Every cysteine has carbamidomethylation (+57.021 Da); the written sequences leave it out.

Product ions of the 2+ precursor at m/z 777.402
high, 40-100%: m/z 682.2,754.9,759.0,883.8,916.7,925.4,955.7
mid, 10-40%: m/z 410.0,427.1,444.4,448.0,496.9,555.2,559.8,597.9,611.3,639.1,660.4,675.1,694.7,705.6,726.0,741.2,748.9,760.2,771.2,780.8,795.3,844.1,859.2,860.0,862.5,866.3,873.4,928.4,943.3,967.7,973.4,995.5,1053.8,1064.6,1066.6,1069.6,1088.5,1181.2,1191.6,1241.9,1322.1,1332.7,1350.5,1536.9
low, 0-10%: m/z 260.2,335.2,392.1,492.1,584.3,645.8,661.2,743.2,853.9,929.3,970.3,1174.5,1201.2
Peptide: SGDIDASLIAYLMGK
Chance of being right: 99%
Other contenders: none
Mods: none
Formula: C68H112N16O23S
Calculated mass: 1552.7807 Da
Bond coverage: 12 of 14
Taxon: Trichococcus patagoniensis
Neutral mass: 1552.789 Da
Ions assigned:
mz,ion
335.2,y3 +MGK
448.0,y4 +L
611.3,y5 +Y
682.2,y6 +A
795.3,y7 +I
995.5,y9 +SL
1066.6,y10 +A
1181.2,y11 +D
705.6,y13²⁺ +DI
260.2,b3 +SGD
645.8,b7
759.0,b8 +L
943.3,b10 +IA
1350.5,b13 +YLM
741.2,b8-H2O
925.4,b10-H2O
760.2,b8 iso1

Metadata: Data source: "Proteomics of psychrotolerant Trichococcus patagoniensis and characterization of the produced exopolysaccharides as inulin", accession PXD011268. The sample originates from Trichococcus patagoniensis. Sample details: strain: DSM 18806T; material: cells; treatment: growth at 30 °C; extract: French press lysate, in-gel tryptic digest; fraction: gel slice b. The protein sample was treated with trypsin for digestion. Fragmentation: CID; instrument: LTQ Orbitrap. MS2 resolution: low (0.5 m/z tolerance).